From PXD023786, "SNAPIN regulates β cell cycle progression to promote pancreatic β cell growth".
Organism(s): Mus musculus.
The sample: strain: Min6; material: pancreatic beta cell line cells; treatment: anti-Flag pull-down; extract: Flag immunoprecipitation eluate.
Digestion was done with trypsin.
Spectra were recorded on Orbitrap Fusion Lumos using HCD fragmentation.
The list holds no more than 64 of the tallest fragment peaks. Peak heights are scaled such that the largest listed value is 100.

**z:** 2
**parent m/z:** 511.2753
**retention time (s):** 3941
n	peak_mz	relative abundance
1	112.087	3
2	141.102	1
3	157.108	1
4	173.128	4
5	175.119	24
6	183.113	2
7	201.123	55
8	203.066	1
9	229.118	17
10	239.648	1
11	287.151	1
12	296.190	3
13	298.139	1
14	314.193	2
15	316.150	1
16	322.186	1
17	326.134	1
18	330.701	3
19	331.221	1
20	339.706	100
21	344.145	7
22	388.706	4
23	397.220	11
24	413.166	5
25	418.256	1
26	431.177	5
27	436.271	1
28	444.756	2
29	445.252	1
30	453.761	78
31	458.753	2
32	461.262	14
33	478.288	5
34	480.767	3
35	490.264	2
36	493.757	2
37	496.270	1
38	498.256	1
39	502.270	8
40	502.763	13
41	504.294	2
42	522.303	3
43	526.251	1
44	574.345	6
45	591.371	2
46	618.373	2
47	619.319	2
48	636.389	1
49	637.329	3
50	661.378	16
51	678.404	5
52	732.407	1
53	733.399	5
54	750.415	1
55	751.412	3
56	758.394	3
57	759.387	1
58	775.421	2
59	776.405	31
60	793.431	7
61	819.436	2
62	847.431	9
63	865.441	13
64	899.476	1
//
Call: DLDSIFRR (99%)
PTMs: none; Mass error: +0.8 ppm; Intensity explained: 87%; Cleavages seen: 7 of 7; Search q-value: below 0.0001; Precursor neutral mass: 1020.536 Da; Order not shown by the fragments: none
Fragment ions:
112.087 imm(R-NH3)
157.108 y1-H2O
175.119 y1
201.123 a2
203.066 int(DS)
229.118 b2
296.190 y4(2+)
314.193 y2-NH3
316.150 a3
326.134 b3-H2O
330.701 y5-H2O(2+)
331.221 y2
339.706 y5(2+)
344.145 b3
388.706 y6-NH3(2+)
397.220 y6(2+)
413.166 b4-H2O
431.177 b4
444.756 y7-H2O(2+)
445.252 y7-NH3(2+)
453.761 y7(2+)
461.262 y3-NH3
478.288 y3
502.270 p-H2O(2+)
502.763 p-NH3(2+)
504.294 int(SIFR)
526.251 b5-H2O
574.345 y4-NH3
591.371 y4
661.378 y5-NH3
678.404 y5
775.421 y6-H2O
776.405 y6-NH3
793.431 y6
819.436 a7
847.431 b7